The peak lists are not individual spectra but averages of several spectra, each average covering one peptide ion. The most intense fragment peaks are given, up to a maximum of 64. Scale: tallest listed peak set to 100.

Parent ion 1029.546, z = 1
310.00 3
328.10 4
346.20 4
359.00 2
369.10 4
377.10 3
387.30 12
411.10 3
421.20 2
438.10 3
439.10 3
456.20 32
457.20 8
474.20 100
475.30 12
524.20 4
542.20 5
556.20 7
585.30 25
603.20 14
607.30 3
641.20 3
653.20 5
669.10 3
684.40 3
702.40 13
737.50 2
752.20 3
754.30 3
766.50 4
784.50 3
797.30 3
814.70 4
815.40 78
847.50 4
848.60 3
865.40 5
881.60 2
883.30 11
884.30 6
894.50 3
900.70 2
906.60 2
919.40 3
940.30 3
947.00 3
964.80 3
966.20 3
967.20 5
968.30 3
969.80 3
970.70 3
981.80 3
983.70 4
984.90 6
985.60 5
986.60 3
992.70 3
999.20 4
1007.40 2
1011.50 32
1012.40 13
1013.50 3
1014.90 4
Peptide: VDIVEPTEK, 99%
Share of listed intensity explained: 63%
Backbone bonds with an ion: 5 of 8
Annotated peaks:
y4-H2O 456.20
y4-H2O isotope 457.20
y4 474.20
y4 isotope 475.30
y5-H2O 585.30
y5 603.20
y6 702.40
y7 815.40
b8 883.30
b8 isotope 884.30
parent-H2O 1011.50

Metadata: Sample organism: Escherichia coli. Peptide fragmentation: CID. The fragment scans are low resolution (about ±0.5 m/z).